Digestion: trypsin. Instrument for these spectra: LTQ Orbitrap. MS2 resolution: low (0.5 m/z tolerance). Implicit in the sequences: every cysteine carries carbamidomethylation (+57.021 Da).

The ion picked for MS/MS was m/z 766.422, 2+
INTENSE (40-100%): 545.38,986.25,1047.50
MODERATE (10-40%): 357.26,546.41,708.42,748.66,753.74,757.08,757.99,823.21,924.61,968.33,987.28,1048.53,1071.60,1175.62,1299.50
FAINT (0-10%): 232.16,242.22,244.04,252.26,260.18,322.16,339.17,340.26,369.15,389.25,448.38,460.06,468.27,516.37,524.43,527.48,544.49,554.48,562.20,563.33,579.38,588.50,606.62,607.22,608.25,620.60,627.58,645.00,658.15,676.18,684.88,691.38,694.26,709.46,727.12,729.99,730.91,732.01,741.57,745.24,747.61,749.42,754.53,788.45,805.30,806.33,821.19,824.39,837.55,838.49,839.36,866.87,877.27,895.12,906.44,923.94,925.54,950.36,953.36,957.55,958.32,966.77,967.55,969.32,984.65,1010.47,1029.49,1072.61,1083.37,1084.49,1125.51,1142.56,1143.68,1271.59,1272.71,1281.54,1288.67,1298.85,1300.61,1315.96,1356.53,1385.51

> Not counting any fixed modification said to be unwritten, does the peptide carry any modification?
No, nothing to report.

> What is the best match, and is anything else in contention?
1) NELKPELEATFLK, probability 0.99

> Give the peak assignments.
y9 1047.50; y6 708.42; p-H2O++ 757.08; b3 357.26; y9 iso1 1048.53; y10 1175.62; y11++ 645.00; y11-NH3 1271.59; y5 579.38; b6-NH3 694.26; y3-H2O 389.25; b2 244.04; y9-H2O 1029.49; b12 1385.51; y11 1288.67; y10++ 588.50; y9++ 524.43; b3-H2O 339.17; y2 260.18; y8 950.36

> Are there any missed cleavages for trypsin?
None present.

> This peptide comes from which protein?
U3 small nucleolar RNA-associated protein 22 (UTP22, P53254), residues 872 to 884.

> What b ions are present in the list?
b2, b3 and b12.

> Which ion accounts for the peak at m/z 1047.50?
m/z 1047.50 = y9; the last 9 residues (PELEATFLK), charge 1+.